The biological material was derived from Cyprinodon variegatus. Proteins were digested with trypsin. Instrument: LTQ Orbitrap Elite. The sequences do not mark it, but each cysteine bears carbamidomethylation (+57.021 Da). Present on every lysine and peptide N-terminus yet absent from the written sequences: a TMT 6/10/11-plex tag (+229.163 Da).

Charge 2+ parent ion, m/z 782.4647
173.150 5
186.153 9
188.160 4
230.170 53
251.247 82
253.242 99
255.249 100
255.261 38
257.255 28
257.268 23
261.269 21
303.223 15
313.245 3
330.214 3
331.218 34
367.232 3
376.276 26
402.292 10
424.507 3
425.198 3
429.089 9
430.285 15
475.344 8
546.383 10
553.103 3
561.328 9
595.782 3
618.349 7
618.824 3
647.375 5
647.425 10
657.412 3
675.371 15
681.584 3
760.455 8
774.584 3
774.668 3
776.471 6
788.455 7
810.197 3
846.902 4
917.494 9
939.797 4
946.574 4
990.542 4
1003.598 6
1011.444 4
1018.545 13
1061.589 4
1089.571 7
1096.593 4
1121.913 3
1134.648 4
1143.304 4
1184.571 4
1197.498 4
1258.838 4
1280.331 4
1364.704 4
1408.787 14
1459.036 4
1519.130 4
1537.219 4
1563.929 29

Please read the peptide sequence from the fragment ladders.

Taking the precursor at m/z 782.4647 with its charge of 2+, we get a neutral mass of 1562.915 Da.

y ions, from the C-terminus, starting at water plus a proton (19.018):
y1 376.276: +357.258 = K(+229.16)
y2 475.344: +99.068 = V
y3 546.383: +71.039 = A
y4 647.425: +101.042 = T
y5 776.471: +129.046 = E
y7 946.574: +170.103 = possibly A + V, or G + L/I
y8 1003.598: +57.024 = G
y9 1134.648: +131.050 = M
Going from the last y ion to the whole peptide (MH+): 429.27 = possibly L/I + S, or T + V, after taking off the terminal +229.16

The b ions, taken from the N-terminus, build up from a proton (1.007):
b1 331.218: +330.211 = T with the terminal +229.16
b2 430.285: +99.067 = V
b3 561.328: +131.043 = M
b4 618.349: +57.021 = G
b5 675.371: +57.022 = G
b6 788.455: +113.084 = L/I
b7 917.494: +129.039 = E
b8 1018.545: +101.051 = T
b9 1089.571: +71.026 = A
Spacing between the final b ion and MH+ minus water: 456.34 = possibly K(+229.16) + V

Sequence matched: TVMGGLETAVK (theoretical mass 1562.911 Da). These steps cannot tell L from I.

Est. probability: 99%
Explained peaks:
| m/z | ion |
|---|---|
| 230.170 | whole tag |
| 331.218 | b1 |
| 376.276 | y1 |
| 430.285 | b2 |
| 675.371 | b5 |
| 303.223 | a1 |
| 1018.545 | b8 |
| 402.292 | a2 |
| 647.425 | y4 |
| 546.383 | y3 |
| 917.494 | b7 |
| 561.328 | b3 |
| 760.455 | a6 |
| 475.344 | y2 |
| 618.349 | b4 |
| 788.455 | b6 |
| 1089.571 | b9 |
| 776.471 | y5 |
| 1003.598 | y8 |
| 647.375 | a5 |
| 1134.648 | y9 |
| 946.574 | y7 |
| 1061.589 | a9 |